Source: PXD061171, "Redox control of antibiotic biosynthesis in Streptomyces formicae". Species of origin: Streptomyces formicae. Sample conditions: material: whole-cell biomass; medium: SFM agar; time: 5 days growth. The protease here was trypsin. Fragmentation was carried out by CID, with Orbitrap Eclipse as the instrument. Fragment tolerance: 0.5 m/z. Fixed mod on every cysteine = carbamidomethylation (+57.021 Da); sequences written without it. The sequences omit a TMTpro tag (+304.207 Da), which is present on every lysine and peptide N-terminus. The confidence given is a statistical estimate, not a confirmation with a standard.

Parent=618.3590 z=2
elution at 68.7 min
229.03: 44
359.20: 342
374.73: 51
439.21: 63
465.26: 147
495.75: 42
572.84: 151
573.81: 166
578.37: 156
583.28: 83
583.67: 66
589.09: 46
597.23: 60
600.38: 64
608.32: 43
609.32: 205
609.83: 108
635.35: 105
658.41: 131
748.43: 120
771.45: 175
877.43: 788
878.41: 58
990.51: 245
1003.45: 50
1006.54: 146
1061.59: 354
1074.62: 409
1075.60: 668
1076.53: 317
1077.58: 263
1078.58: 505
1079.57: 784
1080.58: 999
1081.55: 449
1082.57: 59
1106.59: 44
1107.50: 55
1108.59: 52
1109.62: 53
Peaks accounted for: 877.43 (b5), 1061.59 (b7), 359.20 (y3), 990.51 (b6), 609.32 (precursor-H2O 2+), 771.45 (y7), 578.37 (b2), 465.26 (b1), 658.41 (y6), 748.43 (b4), 635.35 (b3), 583.28 (y5-H2O), 878.41 (b5 M+1), 229.03 (y2-NH3)
Likeliest peptide: CLGLEIAR, probability 99%
PTMs: only the fixed ones | Elemental formula: C47[13C]7H95N13[15N]2O15S | Intensity explained: 34% | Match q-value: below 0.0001 | From protein: 2,3-dihydro-2,3-dihydroxybenzoate dehydrogenase (KY5_3428, A0A291QA94) | Location: 173-180 | Precursor neutral mass: 1234.703 Da | Order not shown by the fragments: none